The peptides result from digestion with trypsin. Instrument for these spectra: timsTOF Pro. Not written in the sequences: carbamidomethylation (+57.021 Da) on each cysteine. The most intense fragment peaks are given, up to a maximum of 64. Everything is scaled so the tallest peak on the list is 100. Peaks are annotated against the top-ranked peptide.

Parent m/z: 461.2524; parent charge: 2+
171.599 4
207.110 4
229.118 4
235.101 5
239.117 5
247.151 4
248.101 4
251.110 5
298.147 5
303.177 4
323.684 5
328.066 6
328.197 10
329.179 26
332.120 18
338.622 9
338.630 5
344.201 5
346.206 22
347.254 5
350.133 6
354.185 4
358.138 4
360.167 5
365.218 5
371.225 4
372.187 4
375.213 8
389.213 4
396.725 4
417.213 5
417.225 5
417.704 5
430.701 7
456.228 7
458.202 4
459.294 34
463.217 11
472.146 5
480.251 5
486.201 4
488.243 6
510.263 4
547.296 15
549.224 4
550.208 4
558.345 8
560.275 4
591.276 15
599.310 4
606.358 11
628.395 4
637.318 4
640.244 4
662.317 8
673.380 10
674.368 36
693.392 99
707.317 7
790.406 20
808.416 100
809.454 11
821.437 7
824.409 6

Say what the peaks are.
346.206 is y3 | 459.294 is y4 | 606.358 is y5 | 693.392 is y6 | 808.416 is y7 | 229.118 is b2 | 463.217 is b4 | 328.197 is y3-18 | 329.179 is y3-17 | 790.406 is y7-18 | 332.120 is int DSF-18 | 350.133 is int DSF

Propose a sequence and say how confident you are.
IDSFIQAK
Estimated confidence: firm
Other candidates: none

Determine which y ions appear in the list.
y3, y4, y5, y6 and y7.

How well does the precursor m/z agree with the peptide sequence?
We calculate m/z 461.2556, so the error is -7.0 ppm.

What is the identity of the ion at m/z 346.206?
At m/z 346.206 the ion is y3, which denotes the last 3 residues (QAK), charge 1+.